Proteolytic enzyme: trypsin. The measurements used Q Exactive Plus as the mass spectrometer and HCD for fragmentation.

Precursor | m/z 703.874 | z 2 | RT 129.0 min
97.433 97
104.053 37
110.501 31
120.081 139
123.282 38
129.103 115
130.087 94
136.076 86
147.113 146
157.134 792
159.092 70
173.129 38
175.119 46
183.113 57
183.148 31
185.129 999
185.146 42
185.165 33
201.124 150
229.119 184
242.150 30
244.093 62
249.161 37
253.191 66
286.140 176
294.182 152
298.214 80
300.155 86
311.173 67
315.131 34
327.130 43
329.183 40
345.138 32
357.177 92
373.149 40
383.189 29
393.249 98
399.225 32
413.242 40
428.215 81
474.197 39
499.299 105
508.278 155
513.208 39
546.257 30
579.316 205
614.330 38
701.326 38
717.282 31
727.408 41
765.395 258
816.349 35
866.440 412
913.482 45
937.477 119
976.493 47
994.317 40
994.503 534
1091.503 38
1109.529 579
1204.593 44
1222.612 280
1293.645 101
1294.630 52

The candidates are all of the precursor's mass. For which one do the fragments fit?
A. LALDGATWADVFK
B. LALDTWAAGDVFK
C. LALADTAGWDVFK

LALDGATWADVFK, candidate A.

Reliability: 0.99
Matched peaks:
- 120.081: imm. F
- 129.103: y1-H2O
- 130.087: y1-NH3
- 147.113: y1
- 157.134: a2
- 159.092: imm. W
- 185.129: b2
- 201.124: int. LD-CO
- 229.119: int. LD
- 244.093: int. DGA
- 286.140: int. LDG
- 294.182: y2
- 298.214: b3
- 300.155: int. ALD
- 357.177: int. ALDG
- 373.149: int. WAD
- 393.249: y3
- 413.242: b4
- 474.197: int. TWAD
- 508.278: y4
- 546.257: y10-H2O++
- 579.316: y5
- 765.395: y6
- 866.440: y7
- 937.477: y8
- 976.493: y9-H2O
- 994.503: y9
- 1109.529: y10
- 1204.593: y11-H2O
- 1222.612: y11
- 1293.645: y12